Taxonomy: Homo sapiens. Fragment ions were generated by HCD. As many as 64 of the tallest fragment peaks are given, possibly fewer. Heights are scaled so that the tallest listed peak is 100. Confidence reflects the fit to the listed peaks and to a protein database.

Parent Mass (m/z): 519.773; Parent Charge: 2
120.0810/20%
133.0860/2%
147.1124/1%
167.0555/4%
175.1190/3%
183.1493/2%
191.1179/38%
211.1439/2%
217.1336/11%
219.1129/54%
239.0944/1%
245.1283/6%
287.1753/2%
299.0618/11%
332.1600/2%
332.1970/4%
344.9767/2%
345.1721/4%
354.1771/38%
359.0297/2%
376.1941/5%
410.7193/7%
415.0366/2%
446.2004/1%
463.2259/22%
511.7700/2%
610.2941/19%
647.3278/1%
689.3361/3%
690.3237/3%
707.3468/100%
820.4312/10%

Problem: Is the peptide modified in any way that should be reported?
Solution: Modifications to report: none.

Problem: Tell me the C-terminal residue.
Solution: R (arginine).

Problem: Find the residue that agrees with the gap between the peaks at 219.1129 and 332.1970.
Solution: That is a gap of 113.0841, so it matches leucine or isoleucine (L/I) (residue mass 113.0841).

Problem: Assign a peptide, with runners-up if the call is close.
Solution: AFLPFSGGSR
Estimated confidence: 0.99

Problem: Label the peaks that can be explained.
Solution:
y7 707.3468
b2 219.1129
a2 191.1179
y7 2+ 354.1771
y5 463.2259
imm(F) 120.0810
y6 610.2941
internal PF-CO 217.1336
y8 820.4312
y8 2+ 410.7193
internal PF 245.1283
y4 376.1941
y7-H2O 2+ 345.1721
b3 332.1970
y7-NH3 690.3237
y1 175.1190
y7-H2O 689.3361
internal LP-CO 183.1493
internal PFS 332.1600
internal LP 211.1439
y5-NH3 446.2004

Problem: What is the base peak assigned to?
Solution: The ion observed at m/z 707.3468 is y7. It represents the last 7 residues (PFSGGSR), charge 1+.

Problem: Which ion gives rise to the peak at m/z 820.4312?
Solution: The peak at m/z 820.4312 comes from y8, that is, the last 8 residues (LPFSGGSR), charge 1+.

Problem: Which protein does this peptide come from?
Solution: Cytochrome P450 4A11 (CYP4A11, Q02928), residues 446 to 455 (other genes whose proteins hold it: 1).

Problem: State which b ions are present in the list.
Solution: b2 and b3.